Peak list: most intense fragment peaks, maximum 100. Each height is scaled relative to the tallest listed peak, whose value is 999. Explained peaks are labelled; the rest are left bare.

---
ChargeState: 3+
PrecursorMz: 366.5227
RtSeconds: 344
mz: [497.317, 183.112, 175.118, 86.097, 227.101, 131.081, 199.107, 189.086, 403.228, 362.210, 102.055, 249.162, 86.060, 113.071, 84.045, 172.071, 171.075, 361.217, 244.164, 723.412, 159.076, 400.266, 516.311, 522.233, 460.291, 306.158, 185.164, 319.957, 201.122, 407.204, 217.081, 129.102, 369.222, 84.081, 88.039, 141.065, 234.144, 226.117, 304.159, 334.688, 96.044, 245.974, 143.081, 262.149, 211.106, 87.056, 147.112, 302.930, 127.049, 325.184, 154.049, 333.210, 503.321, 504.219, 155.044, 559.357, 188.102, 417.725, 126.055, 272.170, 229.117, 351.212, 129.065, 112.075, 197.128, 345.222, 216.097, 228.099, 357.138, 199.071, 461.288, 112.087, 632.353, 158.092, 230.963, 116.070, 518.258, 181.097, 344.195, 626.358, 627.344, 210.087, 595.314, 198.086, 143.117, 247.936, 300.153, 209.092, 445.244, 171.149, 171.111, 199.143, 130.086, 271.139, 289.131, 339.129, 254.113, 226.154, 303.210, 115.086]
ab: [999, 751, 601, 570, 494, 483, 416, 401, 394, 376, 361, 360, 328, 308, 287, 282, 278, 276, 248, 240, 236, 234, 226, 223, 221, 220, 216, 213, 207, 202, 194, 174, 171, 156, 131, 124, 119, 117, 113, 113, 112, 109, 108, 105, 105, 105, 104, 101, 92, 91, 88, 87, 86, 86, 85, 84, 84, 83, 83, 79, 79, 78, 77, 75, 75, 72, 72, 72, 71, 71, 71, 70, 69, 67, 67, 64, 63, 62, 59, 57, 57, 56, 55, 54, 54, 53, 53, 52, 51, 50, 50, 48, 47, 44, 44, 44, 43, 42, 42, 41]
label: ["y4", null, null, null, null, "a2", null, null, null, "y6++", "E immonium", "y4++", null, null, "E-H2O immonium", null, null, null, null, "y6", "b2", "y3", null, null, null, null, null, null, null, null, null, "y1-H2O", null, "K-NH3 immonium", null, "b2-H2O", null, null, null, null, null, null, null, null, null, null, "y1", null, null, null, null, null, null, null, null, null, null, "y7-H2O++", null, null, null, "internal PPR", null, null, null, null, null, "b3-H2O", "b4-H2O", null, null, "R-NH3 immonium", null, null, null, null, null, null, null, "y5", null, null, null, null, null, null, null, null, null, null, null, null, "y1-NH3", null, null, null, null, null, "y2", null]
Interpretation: GTSEPEPPRK
Assignment confidence: very high
Not ruled out: none close
Mods: none | Calculated monoisotopic mass: 1096.5513 Da | Error: -4.6 ppm | Backbone bonds with an ion: 7 of 9 | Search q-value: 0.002 | From protein: Nicotinate-nucleotide--dimethylbenzimidazole phosphoribosyltransferase (cobT, A0A0K2GBR3) | Location: 51-60 | Residues the ladder does not order: G1-T2, S3-E4

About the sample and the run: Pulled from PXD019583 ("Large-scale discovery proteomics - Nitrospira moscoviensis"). This sample is of Nitrospira moscoviensis origin. Recorded for this sample: run type: fraction series; strain: M-1; genome: NZ_CP011801.1; material: cells; medium: NOB mineral salts medium with nitrite; setting: membrane bioreactor, steady state; extract: soluble protein fraction, high pH reversed-phase fractionated; fraction: high pH fraction 1. The digestion used trypsin. These spectra were measured on Q Exactive.